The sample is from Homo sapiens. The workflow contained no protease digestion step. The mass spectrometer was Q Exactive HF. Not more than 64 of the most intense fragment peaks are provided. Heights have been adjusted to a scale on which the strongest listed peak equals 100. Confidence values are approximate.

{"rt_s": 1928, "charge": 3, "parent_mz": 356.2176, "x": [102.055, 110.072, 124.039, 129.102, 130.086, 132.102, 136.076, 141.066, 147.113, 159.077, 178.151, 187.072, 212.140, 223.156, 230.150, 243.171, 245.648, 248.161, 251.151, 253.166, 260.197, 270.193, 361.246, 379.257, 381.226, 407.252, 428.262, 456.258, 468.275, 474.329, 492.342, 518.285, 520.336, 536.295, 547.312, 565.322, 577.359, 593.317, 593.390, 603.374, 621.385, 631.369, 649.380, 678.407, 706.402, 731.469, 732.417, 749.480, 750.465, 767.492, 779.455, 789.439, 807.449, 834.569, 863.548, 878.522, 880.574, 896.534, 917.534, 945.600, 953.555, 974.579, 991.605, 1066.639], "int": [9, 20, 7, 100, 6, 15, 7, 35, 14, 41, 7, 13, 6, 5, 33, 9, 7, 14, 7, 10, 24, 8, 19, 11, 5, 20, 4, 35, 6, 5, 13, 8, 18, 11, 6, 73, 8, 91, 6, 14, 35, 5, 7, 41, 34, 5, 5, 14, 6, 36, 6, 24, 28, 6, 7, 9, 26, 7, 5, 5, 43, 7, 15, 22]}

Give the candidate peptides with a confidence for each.
* GELRHITKL (very high, 99%)

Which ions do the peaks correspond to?
102.055 [immonium E] | 110.072 [immonium H] | 132.102 [y1] | 159.077 [a2] | 187.072 [b2] | 212.140 [int. TK-18] | 223.156 [int. HI-28] | 230.150 [int. TK] | 243.171 [y2-17] | 251.151 [int. HI] | 260.197 [y2] | 270.193 [int. LR] | 361.246 [y3] | 407.252 [int. LRH] | 428.262 [a4] | 456.258 [b4] | 468.275 [b8^2] | 474.329 [y4] | 520.336 [int. LRHI] | 536.295 [int. ELRH] | 565.322 [a5] | 593.317 [b5] | 678.407 [a6] | 706.402 [b6] | 749.480 [y6-18] | 750.465 [y6-17] | 767.492 [y6] | 779.455 [a7] | 789.439 [b7-18] | 807.449 [b7] | 863.548 [y7-17] | 880.574 [y7] | 917.534 [b8-18] | 991.605 [y8-18] | 1066.639 [precursor]

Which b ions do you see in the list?
b2, b4, b5, b6, b7 and b8.

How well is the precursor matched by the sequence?
The calculated m/z comes out at 356.2171, for an error of +1.4 ppm.